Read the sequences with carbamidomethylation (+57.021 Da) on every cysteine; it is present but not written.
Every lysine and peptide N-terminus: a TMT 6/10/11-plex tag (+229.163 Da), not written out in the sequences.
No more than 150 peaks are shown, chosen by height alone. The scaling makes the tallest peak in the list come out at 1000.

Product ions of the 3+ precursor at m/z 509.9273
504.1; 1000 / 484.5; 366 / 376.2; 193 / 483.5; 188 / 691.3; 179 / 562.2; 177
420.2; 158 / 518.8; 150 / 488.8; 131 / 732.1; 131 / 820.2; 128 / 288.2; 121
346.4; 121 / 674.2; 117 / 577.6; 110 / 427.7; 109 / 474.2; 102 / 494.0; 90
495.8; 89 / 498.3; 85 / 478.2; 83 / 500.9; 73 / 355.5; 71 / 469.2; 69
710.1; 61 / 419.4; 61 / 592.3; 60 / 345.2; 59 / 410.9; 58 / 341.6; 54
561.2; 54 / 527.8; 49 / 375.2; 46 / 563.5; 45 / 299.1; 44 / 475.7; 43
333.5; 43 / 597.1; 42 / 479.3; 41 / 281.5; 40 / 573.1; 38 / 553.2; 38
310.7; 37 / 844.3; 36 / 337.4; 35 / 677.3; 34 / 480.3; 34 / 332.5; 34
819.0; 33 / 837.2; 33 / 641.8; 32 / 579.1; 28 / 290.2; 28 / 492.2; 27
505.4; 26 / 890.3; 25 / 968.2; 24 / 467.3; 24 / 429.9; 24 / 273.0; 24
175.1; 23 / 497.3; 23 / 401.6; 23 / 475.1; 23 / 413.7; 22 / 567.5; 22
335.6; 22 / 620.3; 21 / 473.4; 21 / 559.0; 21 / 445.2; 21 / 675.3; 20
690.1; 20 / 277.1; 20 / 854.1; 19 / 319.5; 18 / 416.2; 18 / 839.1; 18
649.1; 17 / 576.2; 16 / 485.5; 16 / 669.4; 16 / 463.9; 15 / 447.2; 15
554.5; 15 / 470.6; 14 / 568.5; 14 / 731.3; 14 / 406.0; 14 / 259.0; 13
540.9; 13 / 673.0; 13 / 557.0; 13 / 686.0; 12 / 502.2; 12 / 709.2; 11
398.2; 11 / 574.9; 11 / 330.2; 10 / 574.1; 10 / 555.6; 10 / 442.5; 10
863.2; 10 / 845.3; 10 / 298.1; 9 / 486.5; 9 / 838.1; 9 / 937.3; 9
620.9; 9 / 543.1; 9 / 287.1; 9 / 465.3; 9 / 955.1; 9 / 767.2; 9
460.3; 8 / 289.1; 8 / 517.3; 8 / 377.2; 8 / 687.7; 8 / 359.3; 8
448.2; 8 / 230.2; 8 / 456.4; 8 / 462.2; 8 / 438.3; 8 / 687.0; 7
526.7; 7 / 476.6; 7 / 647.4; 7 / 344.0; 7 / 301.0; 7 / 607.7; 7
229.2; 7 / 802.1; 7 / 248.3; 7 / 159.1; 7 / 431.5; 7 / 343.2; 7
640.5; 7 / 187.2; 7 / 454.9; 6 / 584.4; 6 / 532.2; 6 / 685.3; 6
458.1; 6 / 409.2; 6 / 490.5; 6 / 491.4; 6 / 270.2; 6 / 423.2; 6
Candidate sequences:
1) ENM(ox)AYTVEGIR, probability 99%
Modifications: oxidation on M3; Elemental formula: C62[13C]4H107N16[15N]O22S; Precursor mass error: -0.1 ppm; Intensity explained: 33%; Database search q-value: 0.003; Protein: Cytochrome b-c1 complex subunit 2, mitochondrial (Uqcrc2, Q9DB77); Protein positions: 117-127; Species: Mus musculus; Measured neutral mass: 1526.760 Da
Matched peaks:
m/z 175.1: y1
m/z 288.2: y2
m/z 345.2: y3
m/z 474.2: y4
m/z 620.3: b3
m/z 691.3: b4
m/z 346.4: b4++
m/z 427.7: b5++
m/z 478.2: b6++
m/z 518.8: b7-H2O++
m/z 445.2: a2
m/z 674.2: y6 or b4-NH3
m/z 504.1: parent-H2O+++
m/z 475.1: y4 iso1

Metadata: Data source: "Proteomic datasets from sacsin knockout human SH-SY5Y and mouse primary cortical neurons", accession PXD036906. Sample origin: Mus musculus. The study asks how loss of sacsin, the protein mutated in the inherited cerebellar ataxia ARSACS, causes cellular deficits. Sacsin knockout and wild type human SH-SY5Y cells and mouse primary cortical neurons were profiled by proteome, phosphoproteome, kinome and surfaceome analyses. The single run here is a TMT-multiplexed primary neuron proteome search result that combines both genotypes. Enzymatic digestion was performed using trypsin. Fragmentation by CID. The fragment scans are low resolution (about ±0.5 m/z).